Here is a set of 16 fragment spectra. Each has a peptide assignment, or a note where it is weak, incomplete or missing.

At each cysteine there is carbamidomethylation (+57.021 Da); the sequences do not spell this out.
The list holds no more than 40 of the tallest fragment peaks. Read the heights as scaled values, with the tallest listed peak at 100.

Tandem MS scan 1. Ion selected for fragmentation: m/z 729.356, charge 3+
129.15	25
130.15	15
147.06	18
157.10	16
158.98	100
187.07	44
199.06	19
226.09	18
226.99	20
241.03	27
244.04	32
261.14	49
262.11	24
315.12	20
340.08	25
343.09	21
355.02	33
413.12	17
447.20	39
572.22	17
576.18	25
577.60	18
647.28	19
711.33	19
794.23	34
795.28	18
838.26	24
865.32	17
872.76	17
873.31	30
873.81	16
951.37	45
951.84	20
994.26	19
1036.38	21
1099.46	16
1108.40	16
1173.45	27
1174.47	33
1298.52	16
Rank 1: N[Deamidated]AVGVSNEQLHEIFAEWNK (confidence 0.98)
Fragment assignments:
147.06 → y1
187.07 → b2
244.04 → y2-NH3
261.14 → y2
315.12 → a4
343.09 → b4
447.20 → y3
576.18 → y4
647.28 → y5
794.23 → y6
795.28 → y6 isotope
873.31 → y14++
951.37 → y16++
1036.38 → y8
1173.45 → y9

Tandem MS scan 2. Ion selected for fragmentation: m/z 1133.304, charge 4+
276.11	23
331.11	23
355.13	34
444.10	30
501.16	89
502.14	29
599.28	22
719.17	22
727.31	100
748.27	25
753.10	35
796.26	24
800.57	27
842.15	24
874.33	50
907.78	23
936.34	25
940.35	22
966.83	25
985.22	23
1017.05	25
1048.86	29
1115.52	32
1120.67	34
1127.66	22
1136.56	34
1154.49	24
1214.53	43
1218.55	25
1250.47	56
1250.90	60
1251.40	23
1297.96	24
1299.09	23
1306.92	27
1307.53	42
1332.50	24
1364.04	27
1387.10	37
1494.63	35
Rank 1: ESSLEERPLIKPDPEEEDNYELLNM[Oxidation]SIQVLQFPEPQEK via the M+1 peak (confidence 0.85) or something unlisted (confidence 0.15)
Fragment assignments:
276.11 → y2
501.16 → y4
502.14 → y4 isotope
727.31 → y6
748.27 → b13++
796.26 → b14++
874.33 → y7
1115.52 → y9
1136.56 → b10-H2O
1154.49 → b10
1214.53 → y10
1218.55 → y20++
1250.90 → b21++
1297.96 → b22-H2O++
1307.53 → b22++
1364.04 → b23++
1494.63 → b13 or b25++

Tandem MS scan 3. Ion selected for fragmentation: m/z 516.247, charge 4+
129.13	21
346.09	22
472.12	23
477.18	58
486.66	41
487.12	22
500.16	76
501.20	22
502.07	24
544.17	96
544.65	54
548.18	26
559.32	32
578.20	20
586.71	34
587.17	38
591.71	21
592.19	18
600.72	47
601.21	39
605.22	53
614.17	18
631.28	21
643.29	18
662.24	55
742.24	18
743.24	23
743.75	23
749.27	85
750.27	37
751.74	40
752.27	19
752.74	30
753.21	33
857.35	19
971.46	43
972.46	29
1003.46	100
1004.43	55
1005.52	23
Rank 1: DRLN[Deamidated]GGKDDDLLSGGASQDK (confidence 0.95)
Fragment assignments:
129.13 → y1-H2O
472.12 → a4
477.18 → y4
486.66 → b9++ or b14+++
500.16 → b4
501.20 → b4 isotope
544.17 → b10++
548.18 → y5
591.71 → b11-H2O++ or y18-H2O+++
600.72 → b11++
605.22 → y6
614.17 → b6
662.24 → y7
742.24 → b7
749.27 → y8
750.27 → y8 isotope
753.21 → y15++
857.35 → b8

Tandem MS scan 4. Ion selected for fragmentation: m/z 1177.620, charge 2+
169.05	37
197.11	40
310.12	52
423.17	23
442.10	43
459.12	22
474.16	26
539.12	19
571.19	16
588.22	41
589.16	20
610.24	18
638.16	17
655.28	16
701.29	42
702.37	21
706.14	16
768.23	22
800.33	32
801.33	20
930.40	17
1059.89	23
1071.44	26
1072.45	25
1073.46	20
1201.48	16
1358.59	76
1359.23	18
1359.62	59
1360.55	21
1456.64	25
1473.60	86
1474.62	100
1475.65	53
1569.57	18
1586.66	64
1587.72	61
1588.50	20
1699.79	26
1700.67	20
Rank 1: VSTGNPVIIN[Deamidated]GTEGTIVLNANNR (confidence 0.30) or VSTGNPVIINGTEGTIVLN[Deamidated]ANNR (confidence 0.05) or something unlisted (confidence 0.65)
The doubt is over which residue is modified.
Fragment assignments, assuming the first:
169.05 → b2-H2O
442.10 → b5-NH3
459.12 → b5
474.16 → y4
539.12 → b6-NH3
571.19 → y5-NH3
588.22 → y5
589.16 → y5 isotope
638.16 → b7-NH3
655.28 → b7
701.29 → y6
702.37 → y6 isotope
768.23 → b8
800.33 → y7
801.33 → y7 isotope
1071.44 → y10
1358.59 → y13
1456.64 → y14-NH3
1473.60 → y14
1586.66 → y15
1587.72 → y15 isotope
1699.79 → y16
1700.67 → y16 isotope

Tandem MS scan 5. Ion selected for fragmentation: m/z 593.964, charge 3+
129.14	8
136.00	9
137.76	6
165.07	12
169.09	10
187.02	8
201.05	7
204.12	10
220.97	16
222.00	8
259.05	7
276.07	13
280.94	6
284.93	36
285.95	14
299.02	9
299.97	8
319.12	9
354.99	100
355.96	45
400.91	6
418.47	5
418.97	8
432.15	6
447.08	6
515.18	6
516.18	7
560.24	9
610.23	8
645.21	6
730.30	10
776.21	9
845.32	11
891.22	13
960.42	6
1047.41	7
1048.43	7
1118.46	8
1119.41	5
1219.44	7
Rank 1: FQGEVTASDDGIKIN[Deamidated]GK (confidence 0.98)
Fragment assignments:
187.02 → y2-NH3
204.12 → y2
259.05 → b2-NH3
276.07 → b2
319.12 → y3
432.15 → y4
515.18 → y10-H2O++
560.24 → y5
610.23 → y12++
645.21 → b6-NH3
730.30 → y7
845.32 → y8
960.42 → y9
1047.41 → y10
1118.46 → y11
1119.41 → y11 isotope
1219.44 → y12

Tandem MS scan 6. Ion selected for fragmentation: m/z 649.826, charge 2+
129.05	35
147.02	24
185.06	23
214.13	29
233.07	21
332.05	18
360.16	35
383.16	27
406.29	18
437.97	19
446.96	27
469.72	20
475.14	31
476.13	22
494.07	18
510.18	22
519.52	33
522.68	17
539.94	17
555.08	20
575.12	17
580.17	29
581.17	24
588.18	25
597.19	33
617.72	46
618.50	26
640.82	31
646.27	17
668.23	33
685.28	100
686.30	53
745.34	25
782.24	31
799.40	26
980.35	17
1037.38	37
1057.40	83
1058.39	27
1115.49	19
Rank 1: QLGSNNPLN[Deamidated]NAR (confidence 0.98)
Fragment assignments:
214.13 → a2
360.16 → y3
475.14 → y4
588.18 → y5
597.19 → b6-NH3
640.82 → prec-H2O++
668.23 → y6-NH3
685.28 → y6
686.30 → y6 isotope
799.40 → y7
1057.40 → y10
1058.39 → y10 isotope

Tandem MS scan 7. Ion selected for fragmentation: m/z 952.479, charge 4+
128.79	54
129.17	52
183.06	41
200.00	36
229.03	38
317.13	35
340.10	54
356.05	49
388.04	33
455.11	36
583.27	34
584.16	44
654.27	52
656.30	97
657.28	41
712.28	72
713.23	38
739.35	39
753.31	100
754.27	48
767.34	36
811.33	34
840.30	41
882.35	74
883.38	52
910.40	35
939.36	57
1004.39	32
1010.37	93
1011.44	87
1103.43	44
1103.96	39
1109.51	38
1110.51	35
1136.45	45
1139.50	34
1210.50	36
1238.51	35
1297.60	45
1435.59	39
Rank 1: GLKPEEVEQVEAQVNSWIAEAHSATVAEM[Oxidation]PLEVAK via the M+1 peak (confidence 0.55) or something unlisted (confidence 0.45)
Fragment assignments:
317.13 → y3
654.27 → b6
656.30 → y6
657.28 → y6 isotope
753.31 → b7
754.27 → b7 isotope
882.35 → b8
883.38 → b8 isotope
1010.37 → b9
1109.51 → b10
1238.51 → b11

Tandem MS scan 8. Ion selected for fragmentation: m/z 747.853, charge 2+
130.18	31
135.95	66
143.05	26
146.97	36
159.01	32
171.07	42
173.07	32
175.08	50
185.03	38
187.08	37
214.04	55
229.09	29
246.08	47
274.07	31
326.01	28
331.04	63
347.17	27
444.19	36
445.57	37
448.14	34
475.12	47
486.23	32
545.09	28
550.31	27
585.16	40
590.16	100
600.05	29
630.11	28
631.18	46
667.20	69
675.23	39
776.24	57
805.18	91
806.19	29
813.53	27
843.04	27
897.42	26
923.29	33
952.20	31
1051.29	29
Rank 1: SWGIQFWN[Deamidated]GAAEK (confidence 0.99)
Fragment assignments:
146.97 → y1
159.01 → immonium W
246.08 → a2
274.07 → b2
331.04 → b3
347.17 → y3
444.19 → b4
475.12 → y5
590.16 → y6
776.24 → y7
923.29 → y8
1051.29 → y9

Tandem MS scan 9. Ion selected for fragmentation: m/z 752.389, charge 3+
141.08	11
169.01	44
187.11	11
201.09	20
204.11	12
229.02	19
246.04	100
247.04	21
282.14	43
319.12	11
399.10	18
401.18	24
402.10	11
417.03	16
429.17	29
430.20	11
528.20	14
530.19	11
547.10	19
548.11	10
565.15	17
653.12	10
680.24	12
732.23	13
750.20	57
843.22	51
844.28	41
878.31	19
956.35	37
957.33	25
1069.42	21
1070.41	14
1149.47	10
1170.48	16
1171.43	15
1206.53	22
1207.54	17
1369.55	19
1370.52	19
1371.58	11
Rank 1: MNIPAIFVYGGTIKPGNYN[Deamidated]GK (confidence 0.95)
Fragment assignments:
204.11 → y2
229.02 → b2-NH3 or b4++
246.04 → b2
319.12 → y3
547.10 → y10++
653.12 → y6
680.24 → b13-H2O++
732.23 → y7-H2O
750.20 → y7
878.31 → y8
1149.47 → y11
1206.53 → y12
1207.54 → y12 isotope
1369.55 → y13
1370.52 → y13 isotope

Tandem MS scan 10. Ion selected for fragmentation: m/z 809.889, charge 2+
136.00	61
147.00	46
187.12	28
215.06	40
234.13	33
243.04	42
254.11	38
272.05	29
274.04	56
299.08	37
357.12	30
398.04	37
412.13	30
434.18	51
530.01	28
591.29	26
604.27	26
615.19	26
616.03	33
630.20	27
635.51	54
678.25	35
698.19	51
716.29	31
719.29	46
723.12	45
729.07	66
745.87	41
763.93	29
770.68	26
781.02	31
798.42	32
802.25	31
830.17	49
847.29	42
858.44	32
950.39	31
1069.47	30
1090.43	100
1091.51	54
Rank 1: AATGDLGWQDAVESAK (confidence 0.90)
Fragment assignments:
147.00 → y1
398.04 → b5-H2O
434.18 → y4
604.27 → y6
719.29 → y7
847.29 → y8
1090.43 → y10
1091.51 → y10 isotope

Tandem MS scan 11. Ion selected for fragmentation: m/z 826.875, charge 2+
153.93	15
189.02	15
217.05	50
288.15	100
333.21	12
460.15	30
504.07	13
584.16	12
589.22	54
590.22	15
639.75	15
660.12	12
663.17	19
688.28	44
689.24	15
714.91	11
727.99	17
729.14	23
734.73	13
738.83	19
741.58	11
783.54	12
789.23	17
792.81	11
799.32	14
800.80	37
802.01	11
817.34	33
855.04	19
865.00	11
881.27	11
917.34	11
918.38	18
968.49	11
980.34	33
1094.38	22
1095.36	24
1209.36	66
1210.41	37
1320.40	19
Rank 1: SEVQN[Deamidated]NYEVEGDLR (confidence 0.60) or SEVQNN[Deamidated]YEVEGDLR (confidence 0.40)
The doubt is over which residue is modified.
Fragment assignments, assuming the first:
189.02 → a2
217.05 → b2
288.15 → y2
460.15 → y4
589.22 → y5
590.22 → y5 isotope
688.28 → y6
689.24 → y6 isotope
783.54 → y13++
799.32 → y7-H2O
817.34 → y7
980.34 → y8
1094.38 → y9
1209.36 → y10
1210.41 → y10 isotope
1320.40 → y11-NH3

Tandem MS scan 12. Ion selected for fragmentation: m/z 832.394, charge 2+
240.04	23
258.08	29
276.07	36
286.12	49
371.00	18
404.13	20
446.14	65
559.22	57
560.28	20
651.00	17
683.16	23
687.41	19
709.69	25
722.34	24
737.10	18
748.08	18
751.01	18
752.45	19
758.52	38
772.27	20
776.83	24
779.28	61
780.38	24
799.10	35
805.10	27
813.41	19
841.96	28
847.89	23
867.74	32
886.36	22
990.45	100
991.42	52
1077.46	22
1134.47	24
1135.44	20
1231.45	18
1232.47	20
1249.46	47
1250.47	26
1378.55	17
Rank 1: DGIEN[Deamidated]GSPNGYLGLEK (confidence 0.90) or DGIENGSPN[Deamidated]GYLGLEK (confidence 0.05)
The doubt is over which residue is modified.
Fragment assignments, assuming the first:
258.08 → a3 or y2-H2O
276.07 → y2
286.12 → b3
446.14 → y4
559.22 → y5
560.28 → y5 isotope
722.34 → y6
779.28 → y7
780.38 → y7 isotope
990.45 → y9
991.42 → y9 isotope
1077.46 → y10
1134.47 → y11
1135.44 → y11 isotope
1231.45 → y12-H2O
1232.47 → y12-NH3
1249.46 → y12
1250.47 → y12 isotope
1378.55 → y13

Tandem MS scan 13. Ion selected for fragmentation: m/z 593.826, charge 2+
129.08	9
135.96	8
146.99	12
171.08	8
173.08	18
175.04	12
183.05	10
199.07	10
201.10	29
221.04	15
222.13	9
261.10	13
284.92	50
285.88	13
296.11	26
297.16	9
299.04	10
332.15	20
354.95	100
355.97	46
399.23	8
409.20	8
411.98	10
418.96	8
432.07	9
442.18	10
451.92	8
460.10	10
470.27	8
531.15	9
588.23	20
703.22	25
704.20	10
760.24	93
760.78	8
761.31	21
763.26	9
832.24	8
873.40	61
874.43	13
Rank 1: ISILGN[Deamidated]GAQAGGK (confidence 0.99)
Fragment assignments:
129.08 → y1-H2O
146.99 → y1
173.08 → a2
183.05 → b2-H2O
201.10 → b2
261.10 → y3
296.11 → b3-H2O
332.15 → y4
399.23 → a4
409.20 → b4-H2O
442.18 → y5-H2O
460.10 → y5
531.15 → y6
588.23 → y7
703.22 → y8
704.20 → y8 isotope
760.24 → y9
873.40 → y10
874.43 → y10 isotope

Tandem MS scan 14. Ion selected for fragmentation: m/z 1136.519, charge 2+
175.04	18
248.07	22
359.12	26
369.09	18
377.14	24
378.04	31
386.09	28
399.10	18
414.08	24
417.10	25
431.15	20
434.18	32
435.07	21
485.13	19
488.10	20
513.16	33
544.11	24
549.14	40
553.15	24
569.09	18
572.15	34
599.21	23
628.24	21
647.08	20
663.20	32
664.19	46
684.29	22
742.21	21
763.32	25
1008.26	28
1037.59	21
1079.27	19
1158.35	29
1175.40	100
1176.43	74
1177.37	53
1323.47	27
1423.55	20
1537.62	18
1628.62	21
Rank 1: AMFNDGVLTFPAMNVN[Deamidated]DADTK (confidence 0.95)
Fragment assignments:
175.04 → a2
248.07 → y2
417.10 → y4-NH3
434.18 → y4
549.14 → y5
647.08 → y6-NH3
664.19 → y6
763.32 → y7
1008.26 → y9
1079.27 → y10
1158.35 → y11-H2O
1175.40 → b11-H2O
1176.43 → y11
1177.37 → y11 isotope
1323.47 → y12
1537.62 → y14

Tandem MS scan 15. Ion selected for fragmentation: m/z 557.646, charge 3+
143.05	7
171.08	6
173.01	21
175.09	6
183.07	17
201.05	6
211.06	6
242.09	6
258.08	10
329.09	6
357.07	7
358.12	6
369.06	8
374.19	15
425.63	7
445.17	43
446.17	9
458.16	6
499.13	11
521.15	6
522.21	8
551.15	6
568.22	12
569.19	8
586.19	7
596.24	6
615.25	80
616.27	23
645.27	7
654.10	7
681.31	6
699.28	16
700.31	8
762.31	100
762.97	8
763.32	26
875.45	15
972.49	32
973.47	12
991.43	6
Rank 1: SLQEAGLPIFGIAQAR (confidence 0.99)
Fragment assignments:
173.01 → a2
175.09 → y1
183.07 → b2-H2O
201.05 → b2
329.09 → b3
357.07 → y3-NH3
374.19 → y3
445.17 → y4
446.17 → y4 isotope
458.16 → b4
568.22 → b6-H2O
586.19 → b6
615.25 → y6
616.27 → y6 isotope
681.31 → b7-H2O
699.28 → b7
700.31 → b7 isotope
762.31 → y7
875.45 → y8
972.49 → y9
973.47 → y9 isotope

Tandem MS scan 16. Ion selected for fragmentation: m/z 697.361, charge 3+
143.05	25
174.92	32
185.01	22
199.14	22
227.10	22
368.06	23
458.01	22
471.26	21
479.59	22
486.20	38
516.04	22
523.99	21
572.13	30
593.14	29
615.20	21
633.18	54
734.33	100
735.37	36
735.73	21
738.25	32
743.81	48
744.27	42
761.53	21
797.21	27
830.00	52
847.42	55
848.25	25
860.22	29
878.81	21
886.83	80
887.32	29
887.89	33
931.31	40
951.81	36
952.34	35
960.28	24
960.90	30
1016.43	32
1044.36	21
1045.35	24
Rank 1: GLFNGDYAALAQLTFTPIR plus a sodium ion in place of a proton (+21.982 Da), site not determined (confidence 0.90)
Fragment assignments:
143.05 → a2
174.92 → y1
368.06 → y3-NH3 or y6++
486.20 → y4
523.99 → y9++
633.18 → y5
734.33 → y6
735.37 → y6 isotope
830.00 → y15++
847.42 → y7
848.25 → y7 isotope
860.22 → b8
886.83 → y16++
931.31 → b9
960.90 → y17++
1044.36 → b10

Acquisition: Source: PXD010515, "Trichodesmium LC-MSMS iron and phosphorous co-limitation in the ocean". Sampled organism(s): Trichodesmium erythraeum IMS101. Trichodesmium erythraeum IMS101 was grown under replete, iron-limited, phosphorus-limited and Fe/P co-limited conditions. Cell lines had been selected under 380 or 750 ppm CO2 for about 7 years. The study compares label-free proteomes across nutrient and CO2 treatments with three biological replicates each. The protease here was trypsin. Measured on Orbitrap Fusion. Fragment m/z values are accurate only to about 0.5.